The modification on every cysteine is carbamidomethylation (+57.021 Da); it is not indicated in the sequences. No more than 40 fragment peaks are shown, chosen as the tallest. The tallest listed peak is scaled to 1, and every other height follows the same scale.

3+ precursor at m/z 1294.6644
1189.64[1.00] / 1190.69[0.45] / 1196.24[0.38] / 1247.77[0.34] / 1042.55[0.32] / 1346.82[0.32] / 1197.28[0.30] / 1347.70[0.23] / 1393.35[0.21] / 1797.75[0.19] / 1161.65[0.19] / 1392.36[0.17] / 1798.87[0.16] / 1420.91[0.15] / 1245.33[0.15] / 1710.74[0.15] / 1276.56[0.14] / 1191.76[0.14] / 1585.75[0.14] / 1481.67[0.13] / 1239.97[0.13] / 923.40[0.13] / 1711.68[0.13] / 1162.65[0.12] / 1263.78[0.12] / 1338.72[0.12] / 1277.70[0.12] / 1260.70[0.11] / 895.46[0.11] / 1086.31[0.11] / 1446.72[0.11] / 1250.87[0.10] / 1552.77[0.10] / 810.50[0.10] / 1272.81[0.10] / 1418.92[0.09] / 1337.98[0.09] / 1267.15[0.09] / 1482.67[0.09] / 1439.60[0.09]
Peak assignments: y7 (923.40); y12 (1481.67); y13 +A (1552.77); y15 +GT (1710.74); y16 +S (1797.75); y24²⁺ (1346.82); b11 (1189.64); b15 (1585.75); b20²⁺ (1086.31); b10 or b19²⁺ (1042.55); b11 M+1 (1190.69); y12 M+1 (1482.67); y15 M+1 (1711.68); y16 M+1 (1798.87)
Top candidate: RTVAAPSVFIFPPSDEQLKSGTASVVCLLNNFYPR via the M+1 peak
Confidence: tentative
Next best: RTVAAPSVFIFPPSDEQ[Deamidated]LKSGTASVVCLLNNFYPR (speculative)
A deamidated peptide is hard to tell from a heavier isotope of the unmodified one.
Measured neutral mass: 3880.971 Da (M+1 peak)

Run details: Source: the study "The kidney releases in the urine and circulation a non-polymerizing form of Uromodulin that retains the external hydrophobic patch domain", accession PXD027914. The sample originates from Homo sapiens. Sample details: method: Orbitrap Fusion Lumos, trypsin digest, CID. The protease here was trypsin. The peptide ions were fragmented by CID. Expect fragment mass errors of up to 0.5 m/z.